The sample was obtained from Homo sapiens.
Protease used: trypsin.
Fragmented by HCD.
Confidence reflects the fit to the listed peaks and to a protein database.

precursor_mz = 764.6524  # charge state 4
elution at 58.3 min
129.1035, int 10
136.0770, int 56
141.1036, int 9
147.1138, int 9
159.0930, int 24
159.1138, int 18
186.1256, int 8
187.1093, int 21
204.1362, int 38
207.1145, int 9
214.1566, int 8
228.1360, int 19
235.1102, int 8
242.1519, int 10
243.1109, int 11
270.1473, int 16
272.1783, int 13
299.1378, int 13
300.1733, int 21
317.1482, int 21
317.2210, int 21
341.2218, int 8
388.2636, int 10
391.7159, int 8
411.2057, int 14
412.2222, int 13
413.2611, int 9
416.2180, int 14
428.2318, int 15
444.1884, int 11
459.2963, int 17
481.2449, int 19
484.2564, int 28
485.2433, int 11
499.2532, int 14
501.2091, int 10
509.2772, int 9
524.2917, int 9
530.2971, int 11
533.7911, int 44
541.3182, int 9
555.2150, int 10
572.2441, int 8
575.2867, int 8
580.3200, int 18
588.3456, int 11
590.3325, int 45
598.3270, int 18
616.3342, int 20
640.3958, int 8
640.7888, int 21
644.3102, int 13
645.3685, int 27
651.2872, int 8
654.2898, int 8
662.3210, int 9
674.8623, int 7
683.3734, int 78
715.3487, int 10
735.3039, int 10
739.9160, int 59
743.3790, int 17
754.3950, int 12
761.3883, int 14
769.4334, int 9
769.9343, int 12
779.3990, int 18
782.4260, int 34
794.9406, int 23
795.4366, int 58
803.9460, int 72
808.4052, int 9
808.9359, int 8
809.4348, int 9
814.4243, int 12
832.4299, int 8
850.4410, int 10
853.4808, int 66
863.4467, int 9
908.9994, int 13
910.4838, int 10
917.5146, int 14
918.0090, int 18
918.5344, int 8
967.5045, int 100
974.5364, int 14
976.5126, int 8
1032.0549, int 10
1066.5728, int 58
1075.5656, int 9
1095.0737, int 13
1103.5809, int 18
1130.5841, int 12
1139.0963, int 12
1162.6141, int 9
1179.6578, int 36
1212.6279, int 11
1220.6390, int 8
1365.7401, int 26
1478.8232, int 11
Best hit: VSTGASLYAGSNNQVQLWLVGQHGEAALGK, probability 99%
Modifications: none; Molecular formula: C134H211N39O43; Intensity explained: 78%; Measured neutral mass: 3054.580 Da
Matched peaks:
* 129.1035 = y1-H2O
* 136.0770 = imm. Y
* 147.1138 = y1
* 159.0930 = imm. W
* 159.1138 = y3++
* 186.1256 = y2-H2O
* 187.1093 = b2
* 204.1362 = y2
* 207.1145 = int YA-CO
* 214.1566 = int QL-CO
* 228.1360 = int QV
* 235.1102 = int YA
* 242.1519 = int QL
* 243.1109 = int NQ
* 270.1473 = b3-H2O
* 272.1783 = int LW-CO
* 300.1733 = int LW
* 317.1482 = int STGA
* 317.2210 = y3
* 341.2218 = int VQL
* 388.2636 = y4
* 391.7159 = y8++
* 413.2611 = int LWL
* 416.2180 = b5
* 428.2318 = int QLW
* 444.1884 = int SNNQ
* 459.2963 = y5
* 484.2564 = y10++
* 485.2433 = b6-H2O
* 533.7911 = y11++
* 541.3182 = int QLWL
* 588.3456 = y6
* 590.3325 = y12++
* 598.3270 = b7-H2O
* 616.3342 = b7
* 645.3685 = y7
* 674.8623 = y13-NH3++
* 683.3734 = y13++
* 739.9160 = y14++
* 761.3883 = b8-H2O
* 779.3990 = b8
* 782.4260 = y8
* 794.9406 = y15-H2O++
* 795.4366 = y15-NH3++
* 803.9460 = y15++
* 832.4299 = b9-H2O
* 850.4410 = b9
* 853.4808 = y16++
* 908.9994 = y17-NH3++
* 910.4838 = y9
* 917.5146 = y17++
* 918.0090 = y17++ 13C
* 967.5045 = y10
* 974.5364 = y18++
* 1066.5728 = y11
* 1095.0737 = y21-NH3++
* 1103.5809 = y21++
* 1130.5841 = y22-NH3++
* 1139.0963 = y22++
* 1179.6578 = y12
* 1220.6390 = y23++
* 1365.7401 = y13
* 1478.8232 = y14